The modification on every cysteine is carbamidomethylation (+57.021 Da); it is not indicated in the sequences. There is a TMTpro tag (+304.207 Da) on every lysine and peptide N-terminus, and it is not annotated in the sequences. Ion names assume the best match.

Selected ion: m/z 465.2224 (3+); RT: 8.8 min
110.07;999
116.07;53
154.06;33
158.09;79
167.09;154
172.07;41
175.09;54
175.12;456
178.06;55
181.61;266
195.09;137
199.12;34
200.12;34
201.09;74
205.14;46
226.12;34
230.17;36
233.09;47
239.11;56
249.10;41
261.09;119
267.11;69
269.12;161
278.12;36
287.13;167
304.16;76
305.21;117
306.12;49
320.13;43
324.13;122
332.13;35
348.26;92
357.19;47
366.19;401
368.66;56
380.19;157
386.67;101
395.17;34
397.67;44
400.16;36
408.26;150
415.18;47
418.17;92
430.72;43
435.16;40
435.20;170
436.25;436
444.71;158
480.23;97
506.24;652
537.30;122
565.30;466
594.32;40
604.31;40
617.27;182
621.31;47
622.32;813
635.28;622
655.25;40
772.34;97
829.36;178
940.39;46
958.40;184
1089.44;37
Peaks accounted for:
175.12 → y1 +R
304.16 → y2 +E
435.20 → y3 +M
506.24 → y4 +A
635.28 → y5 +E
772.34 → y6 +H
386.67 → y6²⁺
829.36 → y7 +G
415.18 → y7²⁺
958.40 → y8 +E
436.25 → b1 +M
565.30 → b2 +E
622.32 → b3 +G
380.19 → b4²⁺ +H
444.71 → b5²⁺ +E
480.23 → b6²⁺ +A
158.09 → y1-NH3
287.13 → y2-NH3
418.17 → y3-NH3
617.27 → y5-H2O
940.39 → y8-H2O
604.31 → b3-H2O
408.26 → a1
537.30 → a2
594.32 → a3
167.09 → internal-GH-CO
195.09 → internal-GH
201.09 → internal-EA
233.09 → internal-ME-CO
239.11 → internal-HE-CO
249.10 → internal-HE-H2O
261.09 → internal-ME
267.11 → internal-HE
306.12 → internal-EGH-H2O
324.13 → internal-EGH
332.13 → internal-EAM
395.17 → internal-GHEA
110.07 → immonium H
305.21 → intact tag
Top hit: MEGHEAMER
How sure: 99%
Elemental formula: C50[13C]7H93N15[15N]2O19S2; Monoisotopic mass: 1392.6451 Da; Precursor mass error: +0.2 ppm; Share of listed intensity explained: 81%; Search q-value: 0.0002; Organism: Homo sapiens; Neutral mass: 1392.645 Da; Order not fixed by the main ion series: none

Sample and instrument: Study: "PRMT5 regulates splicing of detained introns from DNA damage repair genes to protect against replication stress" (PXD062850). This one is from Homo sapiens. Recorded for this sample: material: Merkel cell carcinoma cells. enzyme=trypsin. MS instrument: Orbitrap Eclipse | fragmentation: HCD.